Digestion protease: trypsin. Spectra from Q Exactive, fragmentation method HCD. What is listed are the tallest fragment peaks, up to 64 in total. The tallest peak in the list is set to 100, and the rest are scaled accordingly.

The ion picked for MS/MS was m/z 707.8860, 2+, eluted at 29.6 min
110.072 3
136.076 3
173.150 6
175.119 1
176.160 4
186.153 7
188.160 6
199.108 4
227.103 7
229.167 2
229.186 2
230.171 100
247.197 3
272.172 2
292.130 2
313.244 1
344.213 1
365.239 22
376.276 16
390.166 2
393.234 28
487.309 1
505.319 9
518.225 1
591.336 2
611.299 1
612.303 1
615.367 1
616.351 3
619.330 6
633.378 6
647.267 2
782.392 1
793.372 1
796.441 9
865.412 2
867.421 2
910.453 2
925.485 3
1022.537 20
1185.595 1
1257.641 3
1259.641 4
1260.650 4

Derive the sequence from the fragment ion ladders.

Taking the precursor at m/z 707.8860 with its charge of 2+, we get a neutral mass of 1413.757 Da.

y series, C-terminal residue first, counted from water plus a proton (19.018):
y1 376.276: +357.258 = K(+229.16)
y2 505.319: +129.043 = E
y3 633.378: +128.059 = Q
y4 796.441: +163.063 = Y
y5 925.485: +129.044 = E
y6 1022.537: +97.052 = P
From the last y ion up to MH+: 392.23 = Y with the terminal +229.16

b series, N-terminal residue first, counted from a proton (1.007):
b1 393.234: +392.227 = Y with the terminal +229.16
b3 619.330: +226.096 = a gap that could be E + P
b4 782.392: +163.062 = Y
b5 910.453: +128.061 = Q
Interval from the last b ion to the full peptide (MH+ less H2O): 486.30 = a gap that could be E + K(+229.16)

The peptide matched here is [TMT6plex]-YPEYQEK[TMT6plex]; its mass is calculated as 1413.755 Da.

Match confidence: 0.99
Fragment matches:
m/z 136.08: immonium Y
m/z 199.11: int. PE-CO
m/z 227.10: int. PE
m/z 230.17: tag ion
m/z 292.13: int. YQ
m/z 365.24: a1
m/z 376.28: y1
m/z 390.17: int. PEY
m/z 393.23: b1
m/z 487.31: y2-H2O
m/z 505.32: y2
m/z 518.23: int. PEYQ
m/z 591.34: a3
m/z 615.37: y3-H2O
m/z 616.35: y3-NH3
m/z 619.33: b3
m/z 633.38: y3
m/z 647.27: int. PEYQE
m/z 782.39: b4
m/z 796.44: y4
m/z 910.45: b5
m/z 925.49: y5
m/z 1022.54: y6